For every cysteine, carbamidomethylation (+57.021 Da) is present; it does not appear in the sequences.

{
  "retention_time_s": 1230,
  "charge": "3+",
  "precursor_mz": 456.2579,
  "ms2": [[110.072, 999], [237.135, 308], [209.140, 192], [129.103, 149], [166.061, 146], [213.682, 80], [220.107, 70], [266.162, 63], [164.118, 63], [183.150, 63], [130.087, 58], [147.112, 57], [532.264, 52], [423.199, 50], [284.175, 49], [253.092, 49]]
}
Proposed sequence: VHVADHPLITHK [90%]
PTMs: none
Precursor mass error: +0.1 ppm
Bonds covered: 3 of 11
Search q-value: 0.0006
Fragment assignments: 110.072 (H immonium); 129.103 (y(1)-H2O); 130.087 (y(1)-NH3); 147.112 (y(1)); 209.140 (a(2)); 237.135 (b(2)); 253.092 (int DH); 266.162 (y(2)-H2O); 284.175 (y(2)); 423.199 (int HVAD)

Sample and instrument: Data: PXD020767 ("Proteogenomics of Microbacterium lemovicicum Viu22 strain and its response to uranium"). The sample was prepared from Microbacterium sp. LEw-1055. Sample details: strain: Viu22. The sample was digested using trypsin. The data come from Q Exactive HF.